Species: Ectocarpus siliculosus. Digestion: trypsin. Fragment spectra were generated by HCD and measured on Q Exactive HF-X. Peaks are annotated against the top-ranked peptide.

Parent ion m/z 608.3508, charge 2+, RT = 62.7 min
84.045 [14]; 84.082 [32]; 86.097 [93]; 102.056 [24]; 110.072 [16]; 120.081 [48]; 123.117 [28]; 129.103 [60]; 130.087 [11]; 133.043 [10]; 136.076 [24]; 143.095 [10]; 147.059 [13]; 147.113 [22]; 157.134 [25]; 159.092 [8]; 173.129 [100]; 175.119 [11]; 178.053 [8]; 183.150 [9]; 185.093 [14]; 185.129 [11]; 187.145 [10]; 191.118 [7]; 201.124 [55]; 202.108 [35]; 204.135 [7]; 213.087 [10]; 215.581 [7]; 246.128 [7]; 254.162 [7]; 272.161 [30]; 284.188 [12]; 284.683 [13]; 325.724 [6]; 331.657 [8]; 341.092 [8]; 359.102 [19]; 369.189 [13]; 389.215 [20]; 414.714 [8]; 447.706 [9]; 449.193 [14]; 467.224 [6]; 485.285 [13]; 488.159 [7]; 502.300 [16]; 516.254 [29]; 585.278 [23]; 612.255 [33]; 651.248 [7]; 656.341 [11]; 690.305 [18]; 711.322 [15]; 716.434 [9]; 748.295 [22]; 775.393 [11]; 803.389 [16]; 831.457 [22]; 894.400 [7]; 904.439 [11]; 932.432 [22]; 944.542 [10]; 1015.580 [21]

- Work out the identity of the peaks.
  y1 +K	147.113
y3 +NQ	389.215
y4 +I	502.300
y6 +TI	716.434
y7 +D	831.457
y8 +L	944.542
y9 +A	1015.580
b2 +SI	201.124
b3 +A	272.161
y1-H2O	129.103
y1-NH3	130.087
a2	173.129
imm(Q-NH3)	84.045
imm(K-NH3)	84.082
imm(L/I)	86.097

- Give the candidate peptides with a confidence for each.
  SIALDTIINQK [99%]